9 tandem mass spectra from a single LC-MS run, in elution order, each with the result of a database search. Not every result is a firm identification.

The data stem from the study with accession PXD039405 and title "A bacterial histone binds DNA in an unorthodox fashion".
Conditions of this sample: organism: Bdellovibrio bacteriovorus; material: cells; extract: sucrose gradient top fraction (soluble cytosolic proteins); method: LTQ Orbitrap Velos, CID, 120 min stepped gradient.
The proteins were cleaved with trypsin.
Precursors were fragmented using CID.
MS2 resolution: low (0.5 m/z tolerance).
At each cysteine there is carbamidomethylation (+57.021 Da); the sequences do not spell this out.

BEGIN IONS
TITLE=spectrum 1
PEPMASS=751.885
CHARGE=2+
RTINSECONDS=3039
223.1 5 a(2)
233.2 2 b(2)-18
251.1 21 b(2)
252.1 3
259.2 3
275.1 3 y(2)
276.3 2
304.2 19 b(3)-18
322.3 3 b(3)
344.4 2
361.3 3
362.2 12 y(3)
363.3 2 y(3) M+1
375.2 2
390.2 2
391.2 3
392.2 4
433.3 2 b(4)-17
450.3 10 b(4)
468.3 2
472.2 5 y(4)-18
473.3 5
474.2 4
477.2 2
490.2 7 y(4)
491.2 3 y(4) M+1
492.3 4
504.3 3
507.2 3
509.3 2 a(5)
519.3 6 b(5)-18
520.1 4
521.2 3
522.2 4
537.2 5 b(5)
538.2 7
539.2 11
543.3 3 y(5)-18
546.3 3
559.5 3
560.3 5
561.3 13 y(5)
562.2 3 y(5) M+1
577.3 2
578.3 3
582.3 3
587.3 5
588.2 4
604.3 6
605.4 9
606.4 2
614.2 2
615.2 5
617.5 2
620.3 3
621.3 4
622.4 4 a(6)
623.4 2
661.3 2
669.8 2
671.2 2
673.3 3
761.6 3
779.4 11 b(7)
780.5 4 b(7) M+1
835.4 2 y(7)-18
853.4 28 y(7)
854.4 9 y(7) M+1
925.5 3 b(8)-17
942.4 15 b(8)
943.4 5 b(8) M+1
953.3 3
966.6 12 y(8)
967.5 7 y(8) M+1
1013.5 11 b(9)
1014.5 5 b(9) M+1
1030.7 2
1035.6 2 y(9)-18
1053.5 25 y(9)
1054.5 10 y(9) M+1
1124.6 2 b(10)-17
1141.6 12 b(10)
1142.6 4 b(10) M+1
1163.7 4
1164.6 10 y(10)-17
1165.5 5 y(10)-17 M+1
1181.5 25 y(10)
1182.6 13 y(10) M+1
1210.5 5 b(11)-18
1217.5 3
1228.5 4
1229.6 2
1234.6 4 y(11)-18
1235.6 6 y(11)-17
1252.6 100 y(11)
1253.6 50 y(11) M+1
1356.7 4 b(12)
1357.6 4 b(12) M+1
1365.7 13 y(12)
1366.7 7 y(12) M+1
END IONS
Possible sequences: {"HLAQSIEYAQSQK": 0.99}
Calculated monoisotopic mass: 1501.7525 Da; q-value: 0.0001; From protein: Arylesterase (B9G79_16615, A0A1Z3NC86); Measured neutral mass: 1501.755 Da

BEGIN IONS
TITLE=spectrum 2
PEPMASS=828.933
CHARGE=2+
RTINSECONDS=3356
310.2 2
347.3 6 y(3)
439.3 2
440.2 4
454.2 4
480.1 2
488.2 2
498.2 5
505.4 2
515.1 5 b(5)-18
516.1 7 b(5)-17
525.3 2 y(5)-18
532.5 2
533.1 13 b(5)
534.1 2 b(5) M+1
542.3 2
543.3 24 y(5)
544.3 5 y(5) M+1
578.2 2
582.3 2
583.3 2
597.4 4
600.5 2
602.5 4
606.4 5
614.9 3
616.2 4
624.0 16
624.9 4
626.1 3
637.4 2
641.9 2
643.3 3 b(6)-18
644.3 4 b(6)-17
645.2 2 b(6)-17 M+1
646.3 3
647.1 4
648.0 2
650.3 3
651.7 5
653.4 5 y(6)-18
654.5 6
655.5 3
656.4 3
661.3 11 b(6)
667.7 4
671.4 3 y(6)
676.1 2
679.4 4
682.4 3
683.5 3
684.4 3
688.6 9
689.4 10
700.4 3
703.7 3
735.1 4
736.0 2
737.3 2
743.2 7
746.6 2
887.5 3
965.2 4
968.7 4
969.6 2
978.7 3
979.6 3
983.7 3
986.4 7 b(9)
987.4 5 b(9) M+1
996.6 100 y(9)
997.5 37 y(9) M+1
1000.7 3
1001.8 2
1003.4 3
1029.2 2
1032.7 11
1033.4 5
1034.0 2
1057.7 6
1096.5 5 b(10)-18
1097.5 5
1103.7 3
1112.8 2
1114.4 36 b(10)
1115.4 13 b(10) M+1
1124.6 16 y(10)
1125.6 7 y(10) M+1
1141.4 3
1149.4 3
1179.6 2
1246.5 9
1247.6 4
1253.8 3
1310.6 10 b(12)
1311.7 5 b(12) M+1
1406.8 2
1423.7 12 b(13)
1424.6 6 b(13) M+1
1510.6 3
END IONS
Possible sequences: {"MGTNEKPEVQPVISK": 0.99}
Calculated monoisotopic mass: 1655.8553 Da; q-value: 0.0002; From protein: ATPase (B9G79_05365, A0A1Z3ND71); Measured neutral mass: 1655.851 Da

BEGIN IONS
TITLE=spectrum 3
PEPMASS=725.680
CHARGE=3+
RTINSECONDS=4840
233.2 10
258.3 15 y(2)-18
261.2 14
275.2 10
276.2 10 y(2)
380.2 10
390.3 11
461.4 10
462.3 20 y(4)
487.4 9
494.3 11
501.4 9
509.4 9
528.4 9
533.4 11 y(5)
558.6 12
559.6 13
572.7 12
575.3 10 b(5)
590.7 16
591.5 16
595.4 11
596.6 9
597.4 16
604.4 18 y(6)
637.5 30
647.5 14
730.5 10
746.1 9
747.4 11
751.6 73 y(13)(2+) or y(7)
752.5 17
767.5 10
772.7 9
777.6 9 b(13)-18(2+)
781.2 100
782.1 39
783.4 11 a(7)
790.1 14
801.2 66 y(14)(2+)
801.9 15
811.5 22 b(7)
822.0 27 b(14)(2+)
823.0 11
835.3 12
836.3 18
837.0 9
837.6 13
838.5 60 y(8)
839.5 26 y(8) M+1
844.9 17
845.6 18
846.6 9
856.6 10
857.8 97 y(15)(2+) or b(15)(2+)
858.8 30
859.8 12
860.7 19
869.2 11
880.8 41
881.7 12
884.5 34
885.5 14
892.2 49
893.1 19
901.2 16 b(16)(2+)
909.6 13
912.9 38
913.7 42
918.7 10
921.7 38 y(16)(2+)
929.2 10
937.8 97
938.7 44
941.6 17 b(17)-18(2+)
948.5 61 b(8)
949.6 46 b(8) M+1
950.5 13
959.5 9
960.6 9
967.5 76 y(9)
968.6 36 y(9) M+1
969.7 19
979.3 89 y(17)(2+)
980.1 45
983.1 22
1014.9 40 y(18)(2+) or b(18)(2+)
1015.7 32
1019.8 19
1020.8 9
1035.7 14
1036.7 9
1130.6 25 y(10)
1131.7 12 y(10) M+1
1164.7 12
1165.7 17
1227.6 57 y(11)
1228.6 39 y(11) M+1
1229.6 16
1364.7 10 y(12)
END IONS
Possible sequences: {"M[Oxidation]ADQLVHHPYESFAASVEK": 0.99}
Calculated monoisotopic mass: 2174.0103 Da; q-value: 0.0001; From protein: Polyphosphate kinase (ppk, A0A1Z3NAR5); Measured neutral mass: 2174.018 Da

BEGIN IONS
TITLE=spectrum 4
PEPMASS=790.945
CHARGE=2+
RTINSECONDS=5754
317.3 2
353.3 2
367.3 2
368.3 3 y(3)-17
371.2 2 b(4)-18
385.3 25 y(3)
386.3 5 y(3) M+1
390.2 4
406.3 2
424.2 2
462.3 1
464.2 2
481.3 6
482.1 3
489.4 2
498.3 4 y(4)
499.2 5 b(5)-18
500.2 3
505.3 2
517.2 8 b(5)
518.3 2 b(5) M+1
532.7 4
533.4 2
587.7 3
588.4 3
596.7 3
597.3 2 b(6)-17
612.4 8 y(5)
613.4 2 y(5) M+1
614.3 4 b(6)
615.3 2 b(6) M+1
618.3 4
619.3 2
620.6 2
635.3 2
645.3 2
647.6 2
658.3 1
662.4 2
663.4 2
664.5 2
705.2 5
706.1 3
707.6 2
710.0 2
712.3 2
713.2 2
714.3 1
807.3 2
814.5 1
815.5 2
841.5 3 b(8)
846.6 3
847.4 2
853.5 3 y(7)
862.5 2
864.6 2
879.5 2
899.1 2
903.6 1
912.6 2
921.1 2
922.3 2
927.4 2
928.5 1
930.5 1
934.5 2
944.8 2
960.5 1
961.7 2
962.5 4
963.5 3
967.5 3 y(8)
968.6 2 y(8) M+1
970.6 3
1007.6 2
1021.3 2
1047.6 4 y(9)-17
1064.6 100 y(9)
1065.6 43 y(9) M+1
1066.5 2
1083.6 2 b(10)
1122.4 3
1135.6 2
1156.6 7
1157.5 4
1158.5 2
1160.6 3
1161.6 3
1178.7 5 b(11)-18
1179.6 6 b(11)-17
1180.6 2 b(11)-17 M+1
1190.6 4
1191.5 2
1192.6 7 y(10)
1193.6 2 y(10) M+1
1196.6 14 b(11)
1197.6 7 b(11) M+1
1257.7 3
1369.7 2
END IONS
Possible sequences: {"LSSTQPNLQNIPIR": 0.99}
Calculated monoisotopic mass: 1579.8682 Da; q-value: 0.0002; From protein: DNA polymerase I (polA, A0A1Z3NB32); Measured neutral mass: 1579.875 Da

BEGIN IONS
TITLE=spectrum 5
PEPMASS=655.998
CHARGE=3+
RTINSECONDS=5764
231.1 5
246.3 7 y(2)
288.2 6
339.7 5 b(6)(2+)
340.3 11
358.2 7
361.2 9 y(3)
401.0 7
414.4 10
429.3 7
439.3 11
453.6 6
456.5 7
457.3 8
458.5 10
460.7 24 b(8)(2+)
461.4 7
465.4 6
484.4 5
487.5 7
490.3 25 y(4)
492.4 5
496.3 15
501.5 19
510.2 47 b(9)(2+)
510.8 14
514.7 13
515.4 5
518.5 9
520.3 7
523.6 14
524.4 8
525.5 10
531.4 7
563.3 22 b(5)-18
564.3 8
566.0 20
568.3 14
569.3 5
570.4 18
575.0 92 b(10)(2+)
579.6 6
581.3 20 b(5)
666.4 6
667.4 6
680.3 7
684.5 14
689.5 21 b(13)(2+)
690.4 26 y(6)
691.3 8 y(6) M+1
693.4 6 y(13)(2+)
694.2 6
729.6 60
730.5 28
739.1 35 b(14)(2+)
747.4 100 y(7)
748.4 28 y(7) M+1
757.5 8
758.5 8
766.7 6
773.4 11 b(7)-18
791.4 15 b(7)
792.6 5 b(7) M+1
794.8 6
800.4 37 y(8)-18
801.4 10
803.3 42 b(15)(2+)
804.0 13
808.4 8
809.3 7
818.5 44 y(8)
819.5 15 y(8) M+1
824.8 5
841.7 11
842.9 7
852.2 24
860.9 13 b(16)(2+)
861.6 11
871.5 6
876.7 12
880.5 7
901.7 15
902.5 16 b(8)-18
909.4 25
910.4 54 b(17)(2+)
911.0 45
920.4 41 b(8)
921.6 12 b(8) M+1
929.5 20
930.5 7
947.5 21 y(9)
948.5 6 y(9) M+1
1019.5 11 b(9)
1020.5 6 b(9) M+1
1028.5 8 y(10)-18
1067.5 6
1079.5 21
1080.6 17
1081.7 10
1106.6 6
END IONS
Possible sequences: {"EHSNLPIEVEAGTVEDVK": 0.99}
Calculated monoisotopic mass: 1964.9691 Da; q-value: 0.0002; From protein: Probable nicotinate-nucleotide pyrophosphorylase [carboxylating] (B9G79_05505, A0A1Z3N6E7); Measured neutral mass: 1964.972 Da

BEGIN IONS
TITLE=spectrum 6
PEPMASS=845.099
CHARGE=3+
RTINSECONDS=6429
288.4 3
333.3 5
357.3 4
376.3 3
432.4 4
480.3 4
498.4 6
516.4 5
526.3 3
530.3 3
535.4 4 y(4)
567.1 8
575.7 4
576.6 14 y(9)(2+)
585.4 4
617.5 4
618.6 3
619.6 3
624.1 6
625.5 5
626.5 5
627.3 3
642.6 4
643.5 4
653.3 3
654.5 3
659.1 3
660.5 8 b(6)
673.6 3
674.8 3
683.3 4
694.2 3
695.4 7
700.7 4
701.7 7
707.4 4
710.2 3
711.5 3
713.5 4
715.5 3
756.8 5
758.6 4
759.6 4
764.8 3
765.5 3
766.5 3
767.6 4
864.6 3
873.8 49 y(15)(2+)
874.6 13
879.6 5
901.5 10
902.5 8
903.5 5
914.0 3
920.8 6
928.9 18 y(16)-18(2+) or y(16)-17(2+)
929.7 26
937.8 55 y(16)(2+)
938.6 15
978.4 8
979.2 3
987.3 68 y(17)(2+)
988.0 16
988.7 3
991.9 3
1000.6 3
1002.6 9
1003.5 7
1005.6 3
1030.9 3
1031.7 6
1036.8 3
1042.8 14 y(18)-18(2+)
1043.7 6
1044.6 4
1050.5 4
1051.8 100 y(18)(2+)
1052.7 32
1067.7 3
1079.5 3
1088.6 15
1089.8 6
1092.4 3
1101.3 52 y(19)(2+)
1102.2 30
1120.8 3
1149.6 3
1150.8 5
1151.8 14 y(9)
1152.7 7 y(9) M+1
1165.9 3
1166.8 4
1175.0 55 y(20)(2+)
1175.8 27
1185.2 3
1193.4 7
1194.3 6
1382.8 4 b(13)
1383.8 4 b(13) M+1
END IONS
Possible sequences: {"GQFVEVQGTAEHVPFTRDQLFK": 0.99}
Calculated monoisotopic mass: 2532.2761 Da; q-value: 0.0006; From protein: Ribonuclease PH (rph, Q6MJR9); Measured neutral mass: 2532.275 Da

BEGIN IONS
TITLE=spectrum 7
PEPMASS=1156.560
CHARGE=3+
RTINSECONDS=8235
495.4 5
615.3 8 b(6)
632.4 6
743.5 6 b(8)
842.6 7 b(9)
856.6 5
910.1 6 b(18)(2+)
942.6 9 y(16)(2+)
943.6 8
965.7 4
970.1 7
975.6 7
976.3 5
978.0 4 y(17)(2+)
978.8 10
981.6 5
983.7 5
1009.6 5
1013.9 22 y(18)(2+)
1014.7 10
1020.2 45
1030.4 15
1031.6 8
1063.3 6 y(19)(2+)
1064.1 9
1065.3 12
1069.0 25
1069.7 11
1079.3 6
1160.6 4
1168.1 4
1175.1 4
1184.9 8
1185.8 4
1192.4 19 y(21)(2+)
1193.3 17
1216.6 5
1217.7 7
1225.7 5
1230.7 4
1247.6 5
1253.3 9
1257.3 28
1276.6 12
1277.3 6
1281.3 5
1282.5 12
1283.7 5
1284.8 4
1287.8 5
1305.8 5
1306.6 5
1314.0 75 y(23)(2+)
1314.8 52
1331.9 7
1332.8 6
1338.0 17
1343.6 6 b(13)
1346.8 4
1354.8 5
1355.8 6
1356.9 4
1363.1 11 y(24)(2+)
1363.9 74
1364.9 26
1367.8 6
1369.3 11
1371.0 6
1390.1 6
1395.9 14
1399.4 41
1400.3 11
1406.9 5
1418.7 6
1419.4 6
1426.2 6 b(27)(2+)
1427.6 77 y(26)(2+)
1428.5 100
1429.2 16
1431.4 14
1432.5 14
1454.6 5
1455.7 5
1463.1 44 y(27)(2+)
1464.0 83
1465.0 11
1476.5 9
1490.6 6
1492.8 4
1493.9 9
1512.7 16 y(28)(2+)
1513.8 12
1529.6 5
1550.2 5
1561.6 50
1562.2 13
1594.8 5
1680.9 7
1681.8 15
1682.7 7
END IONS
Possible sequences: {"AEFPVAGAVNEEEVAAM[Oxidation]SEAEMFAVVREEVLK": 0.75, "AEFPVAGAVNEEEVAAMSEAEM[Oxidation]FAVVREEVLK": 0.15}
Same sequence; the site is what is uncertain.
From protein: Pyruvate dehydrogenase E1 component (B9G79_16325, A0A1Z3NC53); Measured neutral mass: 3466.658 Da

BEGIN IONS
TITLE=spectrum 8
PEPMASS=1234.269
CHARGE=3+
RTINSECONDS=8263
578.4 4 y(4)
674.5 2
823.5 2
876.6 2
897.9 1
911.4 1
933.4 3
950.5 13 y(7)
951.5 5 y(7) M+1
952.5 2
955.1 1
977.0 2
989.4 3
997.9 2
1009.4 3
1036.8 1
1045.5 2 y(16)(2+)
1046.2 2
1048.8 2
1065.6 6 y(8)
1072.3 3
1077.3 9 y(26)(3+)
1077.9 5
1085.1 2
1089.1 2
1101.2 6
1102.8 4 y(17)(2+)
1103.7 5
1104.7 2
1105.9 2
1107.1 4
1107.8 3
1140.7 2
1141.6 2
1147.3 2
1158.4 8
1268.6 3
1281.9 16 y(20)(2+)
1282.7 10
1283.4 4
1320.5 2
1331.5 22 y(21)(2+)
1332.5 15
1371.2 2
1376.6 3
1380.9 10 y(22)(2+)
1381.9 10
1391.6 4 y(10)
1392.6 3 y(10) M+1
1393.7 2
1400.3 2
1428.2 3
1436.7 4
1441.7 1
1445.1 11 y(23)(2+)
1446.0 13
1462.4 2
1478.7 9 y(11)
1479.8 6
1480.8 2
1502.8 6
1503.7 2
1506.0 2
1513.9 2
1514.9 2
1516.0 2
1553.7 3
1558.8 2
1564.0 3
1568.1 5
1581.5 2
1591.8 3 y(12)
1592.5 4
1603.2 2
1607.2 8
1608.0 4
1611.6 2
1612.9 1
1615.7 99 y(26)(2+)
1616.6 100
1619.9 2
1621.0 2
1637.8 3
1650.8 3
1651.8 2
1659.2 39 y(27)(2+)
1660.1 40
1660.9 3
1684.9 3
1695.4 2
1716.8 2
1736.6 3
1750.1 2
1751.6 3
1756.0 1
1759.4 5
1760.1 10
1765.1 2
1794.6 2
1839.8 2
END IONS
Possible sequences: {"IASLSPEDQVVVMQNLRQTLSYYDQMLNECR": 0.99}
Calculated monoisotopic mass: 3699.7695 Da; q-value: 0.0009; From protein: Iron-containing redox enzyme family protein (Bd2464, Q6MKD5); Measured neutral mass: 3699.785 Da

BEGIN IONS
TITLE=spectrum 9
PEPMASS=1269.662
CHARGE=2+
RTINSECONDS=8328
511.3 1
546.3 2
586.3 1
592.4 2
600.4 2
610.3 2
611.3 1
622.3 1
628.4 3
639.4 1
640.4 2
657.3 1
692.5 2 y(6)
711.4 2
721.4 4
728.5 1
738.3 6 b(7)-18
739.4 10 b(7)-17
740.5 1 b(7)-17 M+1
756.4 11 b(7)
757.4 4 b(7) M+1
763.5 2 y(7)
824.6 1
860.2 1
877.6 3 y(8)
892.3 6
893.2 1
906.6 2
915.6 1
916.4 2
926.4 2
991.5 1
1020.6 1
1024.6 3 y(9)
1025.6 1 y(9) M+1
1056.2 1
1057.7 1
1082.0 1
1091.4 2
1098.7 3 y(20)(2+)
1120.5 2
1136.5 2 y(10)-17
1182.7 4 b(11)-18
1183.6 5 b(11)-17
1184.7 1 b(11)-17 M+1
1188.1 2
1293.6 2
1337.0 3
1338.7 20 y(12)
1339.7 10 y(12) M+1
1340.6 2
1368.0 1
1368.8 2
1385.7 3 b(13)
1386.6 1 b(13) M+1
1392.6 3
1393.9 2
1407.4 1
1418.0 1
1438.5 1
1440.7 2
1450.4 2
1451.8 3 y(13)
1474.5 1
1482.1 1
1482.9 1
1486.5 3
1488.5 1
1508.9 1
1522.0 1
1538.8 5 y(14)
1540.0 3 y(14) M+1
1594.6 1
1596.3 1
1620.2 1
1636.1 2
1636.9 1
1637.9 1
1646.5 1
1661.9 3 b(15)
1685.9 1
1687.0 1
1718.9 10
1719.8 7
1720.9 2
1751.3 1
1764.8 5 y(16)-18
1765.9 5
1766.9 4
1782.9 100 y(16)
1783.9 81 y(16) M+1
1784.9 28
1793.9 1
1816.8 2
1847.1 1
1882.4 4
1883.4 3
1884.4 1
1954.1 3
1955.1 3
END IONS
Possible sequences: {"TQLQDAVPM[Oxidation]SLGQEFNAFATLLK": 0.90}
Calculated monoisotopic mass: 2537.2836 Da; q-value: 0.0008; Measured neutral mass: 2537.309 Da